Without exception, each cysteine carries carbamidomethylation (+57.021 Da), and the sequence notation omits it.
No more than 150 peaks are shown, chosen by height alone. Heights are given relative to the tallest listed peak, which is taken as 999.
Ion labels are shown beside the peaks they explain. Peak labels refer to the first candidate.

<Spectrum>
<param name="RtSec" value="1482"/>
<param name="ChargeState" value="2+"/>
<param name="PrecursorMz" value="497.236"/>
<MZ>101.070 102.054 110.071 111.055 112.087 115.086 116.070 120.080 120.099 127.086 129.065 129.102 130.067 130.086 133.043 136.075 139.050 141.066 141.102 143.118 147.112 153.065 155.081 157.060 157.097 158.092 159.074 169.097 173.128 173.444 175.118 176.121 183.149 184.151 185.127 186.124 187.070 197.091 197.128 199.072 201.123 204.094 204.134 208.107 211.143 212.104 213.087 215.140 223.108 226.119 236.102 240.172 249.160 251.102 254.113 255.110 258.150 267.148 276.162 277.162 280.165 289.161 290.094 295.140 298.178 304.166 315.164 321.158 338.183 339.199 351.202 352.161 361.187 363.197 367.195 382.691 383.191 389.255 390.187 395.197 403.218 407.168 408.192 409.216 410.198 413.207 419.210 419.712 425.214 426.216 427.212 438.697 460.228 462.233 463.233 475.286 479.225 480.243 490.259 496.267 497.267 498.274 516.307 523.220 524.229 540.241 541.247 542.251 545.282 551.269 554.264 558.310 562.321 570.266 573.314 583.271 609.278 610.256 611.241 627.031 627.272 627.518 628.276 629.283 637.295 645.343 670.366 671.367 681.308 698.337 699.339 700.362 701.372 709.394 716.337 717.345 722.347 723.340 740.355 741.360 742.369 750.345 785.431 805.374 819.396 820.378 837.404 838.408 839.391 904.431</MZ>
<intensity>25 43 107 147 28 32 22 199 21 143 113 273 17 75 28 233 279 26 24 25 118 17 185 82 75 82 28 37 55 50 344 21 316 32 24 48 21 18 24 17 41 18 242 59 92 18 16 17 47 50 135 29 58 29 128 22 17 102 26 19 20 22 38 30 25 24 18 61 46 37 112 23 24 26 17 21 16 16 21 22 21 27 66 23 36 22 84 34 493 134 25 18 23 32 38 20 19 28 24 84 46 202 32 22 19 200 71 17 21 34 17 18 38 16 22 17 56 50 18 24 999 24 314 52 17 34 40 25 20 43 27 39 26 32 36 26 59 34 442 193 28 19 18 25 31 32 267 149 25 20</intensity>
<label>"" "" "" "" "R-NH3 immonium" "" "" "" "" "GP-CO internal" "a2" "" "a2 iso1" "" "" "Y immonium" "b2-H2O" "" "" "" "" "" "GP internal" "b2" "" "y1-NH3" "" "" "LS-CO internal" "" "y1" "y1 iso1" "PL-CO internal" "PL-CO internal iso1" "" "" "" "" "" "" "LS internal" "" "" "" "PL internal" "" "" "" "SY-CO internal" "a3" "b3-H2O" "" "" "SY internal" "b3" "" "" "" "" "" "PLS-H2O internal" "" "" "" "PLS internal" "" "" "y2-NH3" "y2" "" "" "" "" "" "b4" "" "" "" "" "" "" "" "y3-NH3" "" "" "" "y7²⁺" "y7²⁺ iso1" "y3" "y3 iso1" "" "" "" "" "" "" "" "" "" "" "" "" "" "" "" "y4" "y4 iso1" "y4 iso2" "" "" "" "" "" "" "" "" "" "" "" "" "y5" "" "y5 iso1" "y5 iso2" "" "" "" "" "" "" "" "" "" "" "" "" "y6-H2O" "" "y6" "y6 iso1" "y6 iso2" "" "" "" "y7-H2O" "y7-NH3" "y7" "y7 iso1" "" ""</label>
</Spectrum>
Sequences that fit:
  [+42.0106]-GGPLSDSYR (probable)
Formula: C42H64N12O16; Monoisotopic mass: 992.4563 Da; Cleavages seen: 7 of 8; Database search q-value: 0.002

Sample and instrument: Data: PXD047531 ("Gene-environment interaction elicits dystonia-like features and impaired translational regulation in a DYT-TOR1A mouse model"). Origin (species): Mus musculus. Sample details: material: cerebral cortex; treatment: naive (no nerve injury); fraction: 5. Digest: trypsin. Fragment spectra were generated by HCD and measured on Orbitrap Fusion.